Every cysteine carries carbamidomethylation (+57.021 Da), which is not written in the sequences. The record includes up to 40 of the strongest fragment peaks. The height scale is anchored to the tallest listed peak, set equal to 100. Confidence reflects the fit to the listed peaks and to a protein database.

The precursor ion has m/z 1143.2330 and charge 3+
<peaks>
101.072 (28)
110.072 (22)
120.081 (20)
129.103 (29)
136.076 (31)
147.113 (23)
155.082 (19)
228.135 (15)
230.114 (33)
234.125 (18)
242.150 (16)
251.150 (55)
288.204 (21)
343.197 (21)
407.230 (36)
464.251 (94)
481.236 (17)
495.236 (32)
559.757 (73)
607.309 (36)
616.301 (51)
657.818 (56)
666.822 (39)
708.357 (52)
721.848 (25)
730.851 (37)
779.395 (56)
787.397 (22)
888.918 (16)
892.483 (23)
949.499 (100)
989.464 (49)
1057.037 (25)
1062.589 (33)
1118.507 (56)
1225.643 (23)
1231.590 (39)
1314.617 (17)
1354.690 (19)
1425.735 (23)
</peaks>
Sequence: LHLDHCNVELTQLSDVQAEYLGLATE(+14.02)GPYK
ID confidence: good, 90%
Formula: C151H235N39O50S; Calculated mass: 3426.6766 Da; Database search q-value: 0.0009; Protein's organism: Neurospora crassa
What each peak is:
mz,ion
949.499,y9
464.251,y4
559.757,b9++
779.395,y7
657.818,b11-H2O++
1118.507,b9
251.150,b2
708.357,y6
616.301,b10++
989.464,b8
1231.590,b10
666.822,b11++
730.851,b12++
607.309,y5
407.230,y3
1062.589,y10
230.114,internal TQ
495.236,b8++
136.076,imm Y
129.103,y1-H2O
101.072,imm Q
721.848,b12-H2O++
1225.643,y11
1425.735,y13
147.113,y1
892.483,y8
110.072,imm H
787.397,b13++
343.197,internal LTQ
155.082,internal GP
1354.690,y12
1314.617,b11-H2O
242.150,internal QL
228.135,internal VQ

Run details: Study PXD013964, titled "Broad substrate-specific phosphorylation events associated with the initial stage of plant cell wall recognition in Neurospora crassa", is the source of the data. The material is from Neurospora crassa. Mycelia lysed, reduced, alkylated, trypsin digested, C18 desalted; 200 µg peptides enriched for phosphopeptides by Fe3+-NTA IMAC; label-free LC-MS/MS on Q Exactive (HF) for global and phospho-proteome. Experimental condition: strain: FGSC 2489; genotype: wild type; medium: Vogel's salts, pre-grown on 2% sucrose; treatment: D-galacturonic acid + L-rhamnose; dose: 1 mM each; time: 2 minute. The protease used was trypsin.